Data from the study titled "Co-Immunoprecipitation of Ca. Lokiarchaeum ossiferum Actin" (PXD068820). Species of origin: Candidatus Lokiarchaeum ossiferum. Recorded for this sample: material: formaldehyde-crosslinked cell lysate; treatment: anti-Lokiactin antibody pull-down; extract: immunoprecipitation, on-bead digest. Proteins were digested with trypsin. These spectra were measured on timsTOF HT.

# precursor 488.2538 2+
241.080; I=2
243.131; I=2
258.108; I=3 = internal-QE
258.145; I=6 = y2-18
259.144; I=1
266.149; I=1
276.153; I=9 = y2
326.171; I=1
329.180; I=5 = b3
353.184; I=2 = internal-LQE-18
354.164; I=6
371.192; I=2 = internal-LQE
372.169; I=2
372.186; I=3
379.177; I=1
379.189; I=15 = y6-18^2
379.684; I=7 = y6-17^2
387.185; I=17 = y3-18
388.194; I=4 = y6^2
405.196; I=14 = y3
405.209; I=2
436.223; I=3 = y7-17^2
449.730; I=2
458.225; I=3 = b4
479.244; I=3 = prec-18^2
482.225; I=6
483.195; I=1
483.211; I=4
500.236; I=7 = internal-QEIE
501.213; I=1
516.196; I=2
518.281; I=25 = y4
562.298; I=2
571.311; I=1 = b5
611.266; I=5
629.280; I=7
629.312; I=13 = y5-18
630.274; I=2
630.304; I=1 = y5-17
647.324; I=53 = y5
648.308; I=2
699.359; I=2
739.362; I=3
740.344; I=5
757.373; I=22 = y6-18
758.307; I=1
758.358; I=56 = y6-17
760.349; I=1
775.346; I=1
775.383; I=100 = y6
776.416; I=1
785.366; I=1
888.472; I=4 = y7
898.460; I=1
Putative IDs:
1. SLQEIEEK	99%
Elemental formula: C41H70N10O17
Precursor mass error: +1.0 ppm
Matched intensity: 84%
Bond coverage: 6 of 7
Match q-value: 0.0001
Source protein: Chromosome partition protein Smc (NEF87_002809, A0ABY6HSN6)
Location: 127-134
Taxon: Candidatus Lokiarchaeum